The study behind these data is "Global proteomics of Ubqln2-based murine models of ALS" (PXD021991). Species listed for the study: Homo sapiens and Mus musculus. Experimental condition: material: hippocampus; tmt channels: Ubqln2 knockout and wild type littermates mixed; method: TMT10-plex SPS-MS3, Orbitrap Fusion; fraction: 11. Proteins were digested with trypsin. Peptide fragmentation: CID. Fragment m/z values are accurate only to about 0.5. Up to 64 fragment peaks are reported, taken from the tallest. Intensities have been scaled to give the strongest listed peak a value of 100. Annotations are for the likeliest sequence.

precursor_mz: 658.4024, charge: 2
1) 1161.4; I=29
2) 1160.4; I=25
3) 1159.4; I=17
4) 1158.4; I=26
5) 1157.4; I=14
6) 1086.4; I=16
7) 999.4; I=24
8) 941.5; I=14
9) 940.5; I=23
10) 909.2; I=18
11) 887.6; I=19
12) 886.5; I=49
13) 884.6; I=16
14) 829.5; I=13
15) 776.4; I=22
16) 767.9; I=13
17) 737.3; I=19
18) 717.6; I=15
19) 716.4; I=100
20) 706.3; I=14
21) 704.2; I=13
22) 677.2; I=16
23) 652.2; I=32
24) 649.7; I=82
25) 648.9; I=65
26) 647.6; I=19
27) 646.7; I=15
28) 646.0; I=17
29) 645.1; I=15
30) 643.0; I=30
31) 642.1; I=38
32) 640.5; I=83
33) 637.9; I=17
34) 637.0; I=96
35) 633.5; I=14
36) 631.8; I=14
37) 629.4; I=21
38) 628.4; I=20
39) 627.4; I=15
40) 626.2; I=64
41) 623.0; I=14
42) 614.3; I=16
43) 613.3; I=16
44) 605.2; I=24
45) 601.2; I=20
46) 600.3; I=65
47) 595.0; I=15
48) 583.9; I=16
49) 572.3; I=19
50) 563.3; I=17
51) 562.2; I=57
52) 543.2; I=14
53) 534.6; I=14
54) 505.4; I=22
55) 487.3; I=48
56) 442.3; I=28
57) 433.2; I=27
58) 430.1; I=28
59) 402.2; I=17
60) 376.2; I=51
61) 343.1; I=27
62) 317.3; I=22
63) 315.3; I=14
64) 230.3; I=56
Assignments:
y1 +K(tmt) 376.2
y2 +E 505.4
y3 +G 562.2
y5 +GP 716.4
y6 +L 829.5
y7 +G 886.5
y8 +L 999.4
b1 +(tmt)-S 317.3
b2 +L 430.1
b3 +G 487.3
b4 +L 600.3
b8 940.5
a2 402.2
a4 572.3
prec-H2O²⁺ 649.7
y3 M+1 563.3
b4 M+1 601.2
y7 M+1 887.6
b8 M+1 941.5
Assignment: (tmt)-SLGLGPGEK(tmt) (fairly high, 95%)
Modified residues: a TMT 6/10/11-plex tag on the N-terminus and a TMT 6/10/11-plex tag on K9; Chemical formula: C53[13C]8H104N12[15N]2O17; Theoretical neutral mass: 1314.7913 Da; Precursor error: -0.8 ppm; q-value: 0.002; Precursor neutral mass: 1314.790 Da